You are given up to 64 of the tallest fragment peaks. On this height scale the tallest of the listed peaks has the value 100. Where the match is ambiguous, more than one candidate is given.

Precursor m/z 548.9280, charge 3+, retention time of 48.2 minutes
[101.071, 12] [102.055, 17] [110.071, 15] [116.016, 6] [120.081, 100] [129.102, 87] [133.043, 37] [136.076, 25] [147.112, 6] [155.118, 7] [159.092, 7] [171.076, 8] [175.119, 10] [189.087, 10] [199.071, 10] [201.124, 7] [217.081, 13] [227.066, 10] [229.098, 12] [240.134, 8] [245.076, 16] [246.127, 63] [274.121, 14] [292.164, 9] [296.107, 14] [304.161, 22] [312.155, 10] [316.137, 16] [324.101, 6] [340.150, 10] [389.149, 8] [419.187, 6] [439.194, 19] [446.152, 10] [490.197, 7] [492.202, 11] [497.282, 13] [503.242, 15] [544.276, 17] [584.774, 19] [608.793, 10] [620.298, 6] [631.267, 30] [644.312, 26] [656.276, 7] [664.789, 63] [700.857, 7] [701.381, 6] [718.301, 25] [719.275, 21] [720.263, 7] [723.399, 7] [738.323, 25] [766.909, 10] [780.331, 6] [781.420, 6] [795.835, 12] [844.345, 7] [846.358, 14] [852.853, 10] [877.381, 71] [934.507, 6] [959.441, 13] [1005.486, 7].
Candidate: EDIAEKLQSPDDER 0.99
Molecular formula: C67H109N19O29; Theoretical neutral mass: 1643.7639 Da; Precursor error: -1.0 ppm; Backbone bonds with an ion: 11 of 13; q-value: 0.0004; Residues the ladder does not order: E1-D2, P10-D11
Peak assignments:
[101.071, 12] [Imm-Q] [102.055, 17] [a(1)] [110.071, 15] [?] [116.016, 6] [?] [120.081, 100] [?] [129.102, 87] [?] [133.043, 37] [?] [136.076, 25] [?] [147.112, 6] [?] [155.118, 7] [?] [159.092, 7] [?] [171.076, 8] [?] [175.119, 10] [y(1)] [189.087, 10] [?] [199.071, 10] [?] [201.124, 7] [?] [217.081, 13] [a(2)] [227.066, 10] [b(2)-H2O] [229.098, 12] [?] [240.134, 8] [?] [245.076, 16] [b(2)] [246.127, 63] [?] [274.121, 14] [?] [292.164, 9] [?] [296.107, 14] [?] [304.161, 22] [y(2)] [312.155, 10] [?] [316.137, 16] [y(5) 2+] [324.101, 6] [?] [340.150, 10] [b(3)-H2O] [389.149, 8] [?] [419.187, 6] [y(3)] [439.194, 19] [?] [446.152, 10] [?] [490.197, 7] [?] [492.202, 11] [?] [497.282, 13] [?] [503.242, 15] [?] [544.276, 17] [y(9) 2+] [584.774, 19] [?] [608.793, 10] [y(10) 2+] [620.298, 6] [?] [631.267, 30] [y(5)] [644.312, 26] [y(11) 2+] [656.276, 7] [?] [664.789, 63] [?] [700.857, 7] [y(12) 2+] [701.381, 6] [?] [718.301, 25] [y(6)] [719.275, 21] [?] [720.263, 7] [?] [723.399, 7] [?] [738.323, 25] [?] [766.909, 10] [?] [780.331, 6] [?] [781.420, 6] [?] [795.835, 12] [?] [844.345, 7] [?] [846.358, 14] [y(7)] [852.853, 10] [?] [877.381, 71] [?] [934.507, 6] [?] [959.441, 13] [y(8)] [1005.486, 7] [?].

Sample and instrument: The sample: material: tempeh; extract: SDS lysate, S-Trap tryptic peptides. enzyme=trypsin. Instrument and fragmentation method: Orbitrap Exploris 480, HCD.